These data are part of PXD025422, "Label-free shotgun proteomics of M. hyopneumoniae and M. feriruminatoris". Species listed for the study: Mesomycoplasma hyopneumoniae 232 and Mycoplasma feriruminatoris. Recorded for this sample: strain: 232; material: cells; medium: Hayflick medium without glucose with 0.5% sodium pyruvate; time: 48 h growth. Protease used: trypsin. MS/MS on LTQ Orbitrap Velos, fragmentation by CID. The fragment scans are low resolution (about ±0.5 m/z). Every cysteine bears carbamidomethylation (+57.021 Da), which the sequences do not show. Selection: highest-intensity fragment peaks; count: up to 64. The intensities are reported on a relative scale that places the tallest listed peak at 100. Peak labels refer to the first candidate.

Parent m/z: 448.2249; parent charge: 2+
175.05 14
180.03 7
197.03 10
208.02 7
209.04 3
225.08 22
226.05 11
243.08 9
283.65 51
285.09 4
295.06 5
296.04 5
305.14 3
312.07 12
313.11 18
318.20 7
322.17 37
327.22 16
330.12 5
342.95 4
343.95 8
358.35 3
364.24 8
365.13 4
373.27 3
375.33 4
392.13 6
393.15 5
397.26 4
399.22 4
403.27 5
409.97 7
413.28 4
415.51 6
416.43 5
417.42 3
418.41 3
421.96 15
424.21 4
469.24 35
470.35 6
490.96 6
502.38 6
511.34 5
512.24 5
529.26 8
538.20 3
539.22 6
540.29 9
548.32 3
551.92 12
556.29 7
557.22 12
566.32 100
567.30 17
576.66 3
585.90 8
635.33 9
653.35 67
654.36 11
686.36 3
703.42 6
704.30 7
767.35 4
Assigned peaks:
ion	m/z
y_1+	175.05
b_2-H2O+	225.08
b_2+	243.08
y_4++	283.65
y_2-NH3+	305.14
b_3-H2O+	312.07
b_3-NH3+	313.11
y_2+	322.17
y_5++	327.22
b_3+	330.12
a_4+	399.22
y_3+	469.24
y_3+ iso1	470.35
y_4-H2O+	548.32
b_5-H2O+	556.29
b_5-NH3+	557.22
y_4+	566.32
y_4+ iso1	567.30
y_5-H2O+	635.33
y_5+	653.35
y_5+ iso1	654.36
b_6-NH3+	704.30
y_6+	767.35
Suggested sequence: QNSPFFR
Posterior probability: 99%
Theoretical neutral mass: 894.4348 Da
Explained intensity: 66%
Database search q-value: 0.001
Observed mass: 894.435 Da
Order taken from the database: none